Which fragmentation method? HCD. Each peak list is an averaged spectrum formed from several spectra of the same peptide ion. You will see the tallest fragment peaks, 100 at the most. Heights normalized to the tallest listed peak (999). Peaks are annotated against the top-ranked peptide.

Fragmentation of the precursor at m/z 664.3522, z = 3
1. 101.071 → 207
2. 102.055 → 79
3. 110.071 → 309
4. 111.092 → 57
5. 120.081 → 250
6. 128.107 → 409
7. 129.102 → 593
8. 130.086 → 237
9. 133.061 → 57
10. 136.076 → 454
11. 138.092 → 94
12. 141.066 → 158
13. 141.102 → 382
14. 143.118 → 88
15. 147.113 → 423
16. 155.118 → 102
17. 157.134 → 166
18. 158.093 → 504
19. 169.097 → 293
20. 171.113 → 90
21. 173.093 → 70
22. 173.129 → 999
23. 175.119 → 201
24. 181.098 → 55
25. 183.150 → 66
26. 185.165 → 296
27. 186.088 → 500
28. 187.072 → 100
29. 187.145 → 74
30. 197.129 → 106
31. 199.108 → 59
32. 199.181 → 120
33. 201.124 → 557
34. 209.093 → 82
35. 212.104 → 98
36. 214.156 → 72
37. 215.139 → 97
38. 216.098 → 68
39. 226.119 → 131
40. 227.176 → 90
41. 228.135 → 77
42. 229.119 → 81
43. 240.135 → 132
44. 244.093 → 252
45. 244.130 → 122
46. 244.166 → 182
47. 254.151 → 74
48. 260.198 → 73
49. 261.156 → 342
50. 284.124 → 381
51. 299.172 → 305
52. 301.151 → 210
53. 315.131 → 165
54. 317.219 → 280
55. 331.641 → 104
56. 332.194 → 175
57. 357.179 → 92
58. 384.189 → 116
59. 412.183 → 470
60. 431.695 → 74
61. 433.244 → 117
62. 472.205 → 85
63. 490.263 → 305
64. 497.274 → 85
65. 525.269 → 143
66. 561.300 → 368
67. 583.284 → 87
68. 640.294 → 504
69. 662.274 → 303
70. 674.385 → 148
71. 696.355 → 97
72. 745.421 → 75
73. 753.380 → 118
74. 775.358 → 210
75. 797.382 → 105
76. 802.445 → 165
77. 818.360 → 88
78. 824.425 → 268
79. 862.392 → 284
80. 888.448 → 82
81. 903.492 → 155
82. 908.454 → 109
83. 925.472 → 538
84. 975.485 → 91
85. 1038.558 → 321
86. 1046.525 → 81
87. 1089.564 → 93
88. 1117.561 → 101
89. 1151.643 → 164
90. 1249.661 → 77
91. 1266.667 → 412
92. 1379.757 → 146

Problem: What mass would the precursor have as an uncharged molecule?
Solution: Evaluating 3 × (m/z − 1.00728) gives 1990.035 Da.

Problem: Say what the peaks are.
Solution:
m/z 173.129: a2
m/z 129.102: y1-H2O
m/z 201.124: b2
m/z 412.183: PADQ internal
m/z 147.113: y1
m/z 1266.667: y13
m/z 284.124: PAD internal
m/z 561.300: y6
m/z 261.156: y2
m/z 490.263: y5
m/z 662.274: PADQID[Cation:Na] internal
m/z 862.392: b8
m/z 130.086: y1-NH3
m/z 301.151: AGTA internal
m/z 101.071: immonium Q
m/z 332.194: y3
m/z 802.445: y9
m/z 315.131: ADQ internal
m/z 903.492: y10
m/z 674.385: y7
m/z 1379.757: y14
m/z 525.269: PADQI internal
m/z 244.130: y2-NH3
m/z 433.244: y4
m/z 357.179: DQI internal
m/z 975.485: b9
m/z 745.421: y8

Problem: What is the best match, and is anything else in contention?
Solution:
  VTPADQIDIITGALAGTANK and a sodium ion in place of a proton (+21.982 Da), position not fixed by the fragments, probability 0.99

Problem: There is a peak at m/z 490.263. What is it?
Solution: The signal at m/z 490.263 is annotated y5: the last 5 residues (GTANK), charge 1+.

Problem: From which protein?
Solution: Acetylglutamate kinase (argB, P0A6C8), residues 67 to 86.

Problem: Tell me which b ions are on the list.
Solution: b2, b8 and b9.